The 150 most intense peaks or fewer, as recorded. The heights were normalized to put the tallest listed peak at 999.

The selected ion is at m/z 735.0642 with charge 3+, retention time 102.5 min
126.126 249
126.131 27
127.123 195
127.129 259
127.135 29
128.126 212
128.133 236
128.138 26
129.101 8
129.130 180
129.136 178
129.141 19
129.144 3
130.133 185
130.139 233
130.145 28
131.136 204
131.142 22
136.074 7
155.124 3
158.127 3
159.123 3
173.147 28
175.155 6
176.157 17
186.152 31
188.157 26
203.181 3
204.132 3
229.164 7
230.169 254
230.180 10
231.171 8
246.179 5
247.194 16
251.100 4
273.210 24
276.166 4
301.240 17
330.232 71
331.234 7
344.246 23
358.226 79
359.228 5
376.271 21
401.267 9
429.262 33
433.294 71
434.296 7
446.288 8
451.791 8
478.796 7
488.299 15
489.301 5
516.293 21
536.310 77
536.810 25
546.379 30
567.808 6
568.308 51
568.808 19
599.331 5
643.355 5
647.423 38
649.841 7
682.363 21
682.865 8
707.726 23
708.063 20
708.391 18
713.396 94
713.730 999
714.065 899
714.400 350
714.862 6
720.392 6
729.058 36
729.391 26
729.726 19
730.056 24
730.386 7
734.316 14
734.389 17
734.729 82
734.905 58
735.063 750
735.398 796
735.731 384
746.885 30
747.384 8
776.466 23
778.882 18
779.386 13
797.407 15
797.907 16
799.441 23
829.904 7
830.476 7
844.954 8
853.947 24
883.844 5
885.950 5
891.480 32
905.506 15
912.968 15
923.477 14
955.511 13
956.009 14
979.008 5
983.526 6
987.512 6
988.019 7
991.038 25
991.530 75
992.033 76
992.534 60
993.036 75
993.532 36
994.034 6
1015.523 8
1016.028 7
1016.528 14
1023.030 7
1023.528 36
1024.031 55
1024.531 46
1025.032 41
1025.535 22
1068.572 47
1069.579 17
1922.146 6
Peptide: (+229.16)-QASM(+15.99)K(+229.16)DYEETIGK(+229.16) - 99%
Elemental formula: C87[13C]12H162N19[15N]3O31S; Calculated monoisotopic mass: 2202.1811 Da; Error: -4.7 ppm; Bond coverage: 10 of 12; From protein: Alpha-aminoadipic semialdehyde dehydrogenase (Aldh7a1, Q64057); Protein positions: 82-94; Taxon: Rattus norvegicus; Neutral mass: 2202.171 Da
Explained peaks: 126.13 reporter ion | 126.13 reporter ion | 127.12 reporter ion | 127.13 reporter ion | 127.14 reporter ion | 128.13 reporter ion | 128.13 reporter ion | 128.14 reporter ion | 129.13 reporter ion | 129.14 reporter ion | 129.14 reporter ion | 129.14 reporter ion | 130.13 reporter ion | 130.14 reporter ion | 130.15 reporter ion | 131.14 reporter ion | 131.14 reporter ion | 136.07 imm(Y) | 230.17 tag ion | 231.17 tag ion iso1 | 330.23 a1 | 331.23 a1 iso1 | 358.23 b1 | 359.23 b1 iso1 | 376.27 y1 | 401.27 a2 | 429.26 b2 | 433.29 y2 | 434.30 y2 iso1 | 488.30 a3 | 489.30 a3 iso1 | 516.29 b3 | 546.38 y3 | 568.31 b6 2+ | 568.81 b6 2+ iso1 | 599.33 b4-CH4SO | 647.42 y4 | 649.84 b7 2+ | 713.73 precursor-CH4SO 3+ | 714.07 precursor-CH4SO 3+ iso1 | 714.40 precursor-CH4SO 3+ iso2 | 729.06 precursor-H2O 3+ | 729.39 precursor-H2O 3+ iso1 | 729.73 precursor-H2O 3+ iso2 | 730.06 precursor-H2O 3+ iso3 | 735.06 precursor 3+ | 735.40 precursor 3+ iso1 | 735.73 precursor 3+ iso2 | 776.47 y5 | 778.88 b9 2+ | 779.39 b9 2+ iso1 | 885.95 b11 2+ | 891.48 y12-CH4SO 2+ | 905.51 y6 | 923.48 y12 2+ | 1068.57 y7 | 1069.58 y7 iso1

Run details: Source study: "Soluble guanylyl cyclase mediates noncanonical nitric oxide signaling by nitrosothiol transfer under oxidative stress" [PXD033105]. The study covers Mus musculus and Rattus norvegicus. Protease used: trypsin. The mass spectrometer was Q Exactive HF.